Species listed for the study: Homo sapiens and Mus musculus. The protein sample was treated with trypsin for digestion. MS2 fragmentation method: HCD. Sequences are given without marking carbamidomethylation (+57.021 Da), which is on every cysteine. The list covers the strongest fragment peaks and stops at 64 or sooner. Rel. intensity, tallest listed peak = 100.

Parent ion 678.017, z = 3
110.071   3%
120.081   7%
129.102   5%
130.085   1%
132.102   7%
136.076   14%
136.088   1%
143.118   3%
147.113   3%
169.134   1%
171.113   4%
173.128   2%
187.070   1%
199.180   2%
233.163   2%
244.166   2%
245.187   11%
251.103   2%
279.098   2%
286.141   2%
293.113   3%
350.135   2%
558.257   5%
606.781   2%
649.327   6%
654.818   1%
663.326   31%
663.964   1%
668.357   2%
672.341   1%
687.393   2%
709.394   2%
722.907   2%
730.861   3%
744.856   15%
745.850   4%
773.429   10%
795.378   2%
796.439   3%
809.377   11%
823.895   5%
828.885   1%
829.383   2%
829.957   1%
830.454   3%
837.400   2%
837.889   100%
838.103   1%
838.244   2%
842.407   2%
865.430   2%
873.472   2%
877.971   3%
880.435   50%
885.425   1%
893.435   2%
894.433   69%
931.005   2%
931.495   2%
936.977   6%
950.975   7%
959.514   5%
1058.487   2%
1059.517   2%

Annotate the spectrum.
132.102 -> y1, 136.076 -> imm. Y, 143.118 -> int GL-CO, 171.113 -> int GL, 187.070 -> int EG, 245.187 -> y2, 293.113 -> int YE, 350.135 -> int YEG, 558.257 -> b10²⁺, 606.781 -> b11²⁺, 654.818 -> b12-NH3²⁺, 663.326 -> b12²⁺, 672.341 -> precursor-NH3³⁺, 744.856 -> b13²⁺, 809.377 -> b14²⁺, 828.885 -> b15-H2O²⁺, 829.383 -> b15-NH3²⁺, 837.889 -> b15²⁺, 842.407 -> b7, 885.425 -> b16-H2O²⁺, 894.433 -> b16²⁺, 950.975 -> b17²⁺, 1058.487 -> b9

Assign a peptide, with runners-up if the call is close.
SRRESPESEGPIYEGLIL (prob. 99%)